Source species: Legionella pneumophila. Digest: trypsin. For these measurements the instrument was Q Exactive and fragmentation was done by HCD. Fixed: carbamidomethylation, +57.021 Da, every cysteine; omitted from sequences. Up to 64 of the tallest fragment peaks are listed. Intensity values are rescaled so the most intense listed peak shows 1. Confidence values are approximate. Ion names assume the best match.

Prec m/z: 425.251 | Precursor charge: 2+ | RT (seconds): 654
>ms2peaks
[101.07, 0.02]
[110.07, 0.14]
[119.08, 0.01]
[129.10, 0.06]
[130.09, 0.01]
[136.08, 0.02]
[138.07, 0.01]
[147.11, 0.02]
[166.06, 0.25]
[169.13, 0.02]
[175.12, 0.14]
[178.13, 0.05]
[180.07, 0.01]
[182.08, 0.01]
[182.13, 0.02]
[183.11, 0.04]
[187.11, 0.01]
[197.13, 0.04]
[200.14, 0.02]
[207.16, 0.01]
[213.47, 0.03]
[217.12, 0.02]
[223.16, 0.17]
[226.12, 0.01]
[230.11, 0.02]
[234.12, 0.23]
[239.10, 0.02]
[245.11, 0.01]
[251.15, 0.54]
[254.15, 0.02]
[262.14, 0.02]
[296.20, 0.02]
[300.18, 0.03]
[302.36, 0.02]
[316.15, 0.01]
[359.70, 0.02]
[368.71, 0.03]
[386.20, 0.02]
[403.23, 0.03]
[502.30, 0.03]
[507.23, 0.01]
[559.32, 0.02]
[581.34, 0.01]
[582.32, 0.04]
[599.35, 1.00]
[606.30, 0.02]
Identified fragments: 175.12 is y1 | 403.23 is y3 | 502.30 is y4 | 599.35 is y5 | 300.18 is y5 2+ | 368.71 is y6 2+ | 251.15 is b2 | 386.20 is y3-NH3 | 581.34 is y5-H2O | 582.32 is y5-NH3 | 359.70 is y6-H2O 2+ | 223.16 is a2 | 169.13 is PV-CO internal | 197.13 is PV internal | 296.20 is PVV internal | 110.07 is H immonium
Candidates:
#1 LHPVVER: almost certain
Chemical formula: C38H64N12O10
Intensity explained: 69%
Bond coverage: 5 of 6
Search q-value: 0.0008
Measured neutral mass: 848.487 Da
Order taken from the database: V5-E6